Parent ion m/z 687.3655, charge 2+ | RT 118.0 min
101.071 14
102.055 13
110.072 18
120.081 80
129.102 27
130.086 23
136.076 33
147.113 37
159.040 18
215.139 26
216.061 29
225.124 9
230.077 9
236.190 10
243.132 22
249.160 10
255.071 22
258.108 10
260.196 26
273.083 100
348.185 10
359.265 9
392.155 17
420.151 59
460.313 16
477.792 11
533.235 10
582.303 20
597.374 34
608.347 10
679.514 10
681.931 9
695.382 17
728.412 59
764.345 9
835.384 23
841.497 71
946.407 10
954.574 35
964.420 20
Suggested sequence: (carb)-DGGFLLMHTVLK (90%)
Mods: carbamylation on the N-terminus | Elemental formula: C62H100N16O17S | Calculated monoisotopic mass: 1372.7173 Da | Explained intensity: 72% | From protein: Fatty acid synthase (Fasn, P12785) | Location: 1333-1344 | Protein's organism: Rattus norvegicus | Observed mass: 1372.716 Da
Fragment matches: {"147.11": "y1", "260.20": "y2", "359.27": "y3", "460.31": "y4", "597.37": "y5", "728.41": "y6", "841.50": "y7", "954.57": "y8", "477.79": "y8(2+)", "608.35": "y11(2+)", "159.04": "b1", "216.06": "b2", "273.08": "b3", "420.15": "b4", "533.24": "b5", "129.10": "y1-H2O", "130.09": "y1-NH3", "255.07": "b3-H2O", "392.16": "a4", "110.07": "Imm-H", "120.08": "Imm-F"}

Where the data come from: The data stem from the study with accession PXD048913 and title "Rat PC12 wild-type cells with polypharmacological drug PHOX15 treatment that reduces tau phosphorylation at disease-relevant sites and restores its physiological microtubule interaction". The sample was taken from Rattus norvegicus. Digestion of the proteins employed trypsin. Acquisition was done on Q Exactive.